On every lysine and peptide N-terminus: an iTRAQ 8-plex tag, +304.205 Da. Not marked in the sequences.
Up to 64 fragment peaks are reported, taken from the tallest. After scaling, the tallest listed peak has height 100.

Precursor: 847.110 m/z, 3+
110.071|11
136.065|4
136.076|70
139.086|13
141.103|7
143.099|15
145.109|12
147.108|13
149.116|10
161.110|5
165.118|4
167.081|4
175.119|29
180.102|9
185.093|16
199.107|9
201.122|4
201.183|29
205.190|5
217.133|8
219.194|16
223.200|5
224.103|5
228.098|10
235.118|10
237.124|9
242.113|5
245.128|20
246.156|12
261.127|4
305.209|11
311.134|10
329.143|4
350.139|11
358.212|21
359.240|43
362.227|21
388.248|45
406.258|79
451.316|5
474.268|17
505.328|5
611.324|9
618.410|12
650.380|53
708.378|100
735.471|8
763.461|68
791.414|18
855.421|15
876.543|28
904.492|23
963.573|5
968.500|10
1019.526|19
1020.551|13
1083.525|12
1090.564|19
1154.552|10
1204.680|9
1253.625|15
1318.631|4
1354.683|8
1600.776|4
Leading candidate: TPFLLSGTTYADLM[Oxidation]PHDLAR
ID confidence: confident, 99%
Elemental formula: C107[13C]7H179N28[15N]O34S
Intensity explained: 65%
Cleavages seen: 15 of 19
Observed mass: 2538.308 Da
Residues whose order the peaks leave open: P2-F3, G7-Y10
Matched peaks: y1 +R at 175.12; y2 +A at 246.16; y3 +L at 359.24; y4 +D at 474.27; y5 +H at 611.32; y6 +P at 708.38; y7 +M[Oxidation] at 855.42; y8 +L at 968.50; y9 +D at 1083.53; y10 +A at 1154.55; b1 +T at 406.26; b3 +PF at 650.38; b4 +L at 763.46; b5 +L at 876.54; b6 +S at 963.57; y7-CH4SO at 791.41; y9-CH4SO at 1019.53; y10-CH4SO at 1090.56; y11-CH4SO at 1253.63; b9-H2O at 1204.68; a4 at 735.47; LS internal at 201.12; PF-CO internal at 217.13; PH internal at 235.12; PF internal at 245.13; LM[Oxidation] internal at 261.13; PFL internal at 358.21; immonium H at 110.07; immonium Y at 136.08

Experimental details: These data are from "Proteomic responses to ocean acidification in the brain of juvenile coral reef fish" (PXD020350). The material is from Acanthochromis polyacanthus. Experimental condition: material: whole brain; time: juvenile, 5 weeks old; extract: protein, tryptic peptides, SCX fractionated; mixed channels: control and elevated CO2 (short-term, long-term, inter-generational) for sensitive and tolerant parental phenotypes. Digestion was done with trypsin. Data were collected on Q Exactive HF.